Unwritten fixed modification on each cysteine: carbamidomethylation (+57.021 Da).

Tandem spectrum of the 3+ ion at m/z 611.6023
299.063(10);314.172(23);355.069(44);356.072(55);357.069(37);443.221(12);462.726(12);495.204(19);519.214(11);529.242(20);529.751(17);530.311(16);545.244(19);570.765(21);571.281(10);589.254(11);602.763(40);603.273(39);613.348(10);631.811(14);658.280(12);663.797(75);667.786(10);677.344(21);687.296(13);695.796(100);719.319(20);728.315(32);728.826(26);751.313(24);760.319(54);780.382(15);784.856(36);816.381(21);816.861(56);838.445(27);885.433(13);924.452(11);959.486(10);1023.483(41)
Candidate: AELEGEM(ox)GDAHM(ox)GVQAR
Posterior probability: 0.80
Could also be: AEIEGEM(ox)GDAHM(ox)GVQAR (prob. 0.15)
Mass alone cannot separate the I and L versions.
Measured neutral mass: 1831.785 Da
Peak identities under the best match:
695.80,y13++
663.80,y13-CH4SO++
816.86,y15++
760.32,y14++
602.76,y11++
728.32,y14-CH4SO++
751.31,y14-H2O++
314.17,b3
677.34,y6
570.77,y11-CH4SO++
529.24,y10++
530.31,y5
885.43,y8
687.30,y13-NH3++
658.28,y12-H2O++
443.22,b4
613.35,y6-CH4SO

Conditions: Sample species: Myxococcus xanthus DK 1622. The proteins underwent trypsin digestion. Spectra were acquired by HCD fragmentation; the instrument was Orbitrap Exploris 480.